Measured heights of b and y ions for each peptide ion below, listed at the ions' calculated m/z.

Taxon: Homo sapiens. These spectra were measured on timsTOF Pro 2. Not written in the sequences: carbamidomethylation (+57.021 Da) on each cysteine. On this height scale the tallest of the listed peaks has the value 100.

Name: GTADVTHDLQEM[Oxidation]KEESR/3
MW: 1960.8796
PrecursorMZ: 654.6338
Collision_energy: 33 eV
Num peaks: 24
345.140 52 b4
399.175 50 b8^2
444.209 46 b5
520.236 12 y4
583.280 100 y9^2
584.267 33 b11^2
640.793 59 y10^2
648.331 73 y5
682.315 29 b7
709.322 45 y11^2
721.833 55 b13^2
759.846 51 y12^2
795.367 36 y6
797.342 14 b8
809.380 96 y13^2
850.875 40 b15^2
866.894 49 y14^2
902.413 82 y15^2
910.427 49 b9
924.409 25 y7
1038.485 17 b10
1165.552 22 y9
1167.528 31 b11
1280.579 29 y10

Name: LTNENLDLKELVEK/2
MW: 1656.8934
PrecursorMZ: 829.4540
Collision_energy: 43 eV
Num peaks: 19
276.155 90 y2
375.224 61 y3
458.225 64 b4
488.308 24 y4
572.267 71 b5
617.350 55 y5
685.352 18 b6
745.445 37 y6
800.378 51 b7
858.529 21 y7
973.556 100 y8
1086.641 53 y9
1170.600 46 b10
1200.683 50 y10
1283.684 19 b11
1329.726 42 y11
1382.753 94 b12
1443.769 66 y12
1511.795 79 b13

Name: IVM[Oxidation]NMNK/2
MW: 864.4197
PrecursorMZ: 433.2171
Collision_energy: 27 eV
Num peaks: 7
213.160 66 b2
261.156 53 y2
360.195 53 b3
392.196 53 y3
506.239 35 y4
653.275 65 y5
752.343 100 y6